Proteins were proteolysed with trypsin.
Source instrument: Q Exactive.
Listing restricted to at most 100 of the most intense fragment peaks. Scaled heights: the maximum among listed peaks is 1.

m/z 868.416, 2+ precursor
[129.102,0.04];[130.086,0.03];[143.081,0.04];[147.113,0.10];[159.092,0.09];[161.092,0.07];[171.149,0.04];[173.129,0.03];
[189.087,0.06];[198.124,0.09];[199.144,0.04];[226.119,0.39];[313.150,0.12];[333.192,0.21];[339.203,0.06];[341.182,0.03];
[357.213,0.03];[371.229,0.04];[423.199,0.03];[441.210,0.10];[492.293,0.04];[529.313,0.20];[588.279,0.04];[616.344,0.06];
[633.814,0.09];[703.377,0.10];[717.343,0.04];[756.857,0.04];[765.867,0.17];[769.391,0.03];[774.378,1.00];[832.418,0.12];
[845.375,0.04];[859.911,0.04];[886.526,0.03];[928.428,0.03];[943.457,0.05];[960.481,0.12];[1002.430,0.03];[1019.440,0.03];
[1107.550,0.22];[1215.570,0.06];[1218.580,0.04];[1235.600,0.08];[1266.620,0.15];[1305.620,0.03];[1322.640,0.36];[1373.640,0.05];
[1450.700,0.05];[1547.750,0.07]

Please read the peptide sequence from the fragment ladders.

The uncharged mass of the precursor at m/z 868.416 (2+) is 1734.817 Da.

y-ion ladder, read starting at the C-terminus, from H2O plus a proton (19.018):
y1 147.113: +128.095 = K
y2 333.192: +186.079 = W
y4 529.313: +196.121 = a gap consistent with P + V
y5 616.344: +87.031 = S
y6 703.377: +87.033 = S
y7 832.418: +129.041 = E
y8 960.481: +128.063 = Q
y9 1107.550: +147.069 = F
y10 1235.600: +128.050 = Q
y11 1322.640: +87.040 = S
y12 1450.700: +128.060 = Q
y13 1547.750: +97.050 = P
Delta (MH+ - last y): 188.07 = a gap consistent with G + M, or S + T

So far the sequence reads [gap 188.07]PQSQFQESS[gap 196.121]WK, with masses in place of the unread parts.

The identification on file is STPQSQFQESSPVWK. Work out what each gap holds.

188.07 Da is ST, whose residues add up to 188.080.
196.121 Da is PV, whose residues add up to 196.121.
Calculated mass 1734.821 Da; observed 1734.817 Da.

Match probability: 99%
Ions assigned: 147.11 = y1 +K, 333.19 = y2 +W, 529.31 = y4 +PV, 616.34 = y5 +S, 703.38 = y6 +S, 832.42 = y7 +E, 960.48 = y8 +Q, 1107.55 = y9 +F, 1235.60 = y10 +Q, 1322.64 = y11 +S, 1450.70 = y12 +Q, 1547.75 = y13 +P, 774.38 = y13²⁺, 189.09 = b2 +ST, 129.10 = y1-H2O, 130.09 = y1-NH3, 943.46 = y8-NH3, 1218.58 = y10-NH3, 1305.62 = y11-NH3, 717.34 = y12-NH3²⁺, 765.87 = y13-NH3²⁺, 161.09 = a2, 859.91 = precursor-NH3²⁺, 198.12 = int PQ-CO, 226.12 = int PQ, 313.15 = int PQS, 441.21 = int PQSQ, 588.28 = int PQSQF, 159.09 = imm(W)